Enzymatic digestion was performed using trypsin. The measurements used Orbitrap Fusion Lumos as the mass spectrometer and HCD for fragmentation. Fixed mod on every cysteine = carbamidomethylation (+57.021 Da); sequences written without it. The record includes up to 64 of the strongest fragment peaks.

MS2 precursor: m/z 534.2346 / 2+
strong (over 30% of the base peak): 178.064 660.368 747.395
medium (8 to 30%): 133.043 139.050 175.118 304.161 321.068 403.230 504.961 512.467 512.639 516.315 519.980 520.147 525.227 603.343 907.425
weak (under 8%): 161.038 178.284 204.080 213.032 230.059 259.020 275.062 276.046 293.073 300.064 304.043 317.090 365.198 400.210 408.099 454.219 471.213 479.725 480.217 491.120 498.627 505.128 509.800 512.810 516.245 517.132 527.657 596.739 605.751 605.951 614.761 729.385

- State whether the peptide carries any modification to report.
  No modifications to list.

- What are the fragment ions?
  y(7) at 747.395 | y(6) at 660.368 | parent-H2O^2 at 525.227 | b(2) at 321.068 | y(8) at 907.425 | a(1) at 133.043 | y(5) at 603.343 | y(3) at 403.230 | y(2) at 304.161 | y(4) at 516.315 | y(1) at 175.118 | b(3) at 408.099 | a(2) at 293.073 | y(7)-H2O at 729.385 | y(8)^2 at 454.219 | y(7)-H2O^2 at 365.198

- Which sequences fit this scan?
  CCSGSLVER (0.99)

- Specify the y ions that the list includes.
  y1, y2, y3, y4, y5, y6, y7 and y8.

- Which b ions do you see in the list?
  b2 and b3.

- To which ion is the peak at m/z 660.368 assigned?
  Peak m/z 660.368 -> y(6): the last 6 residues (GSLVER), charge 1+.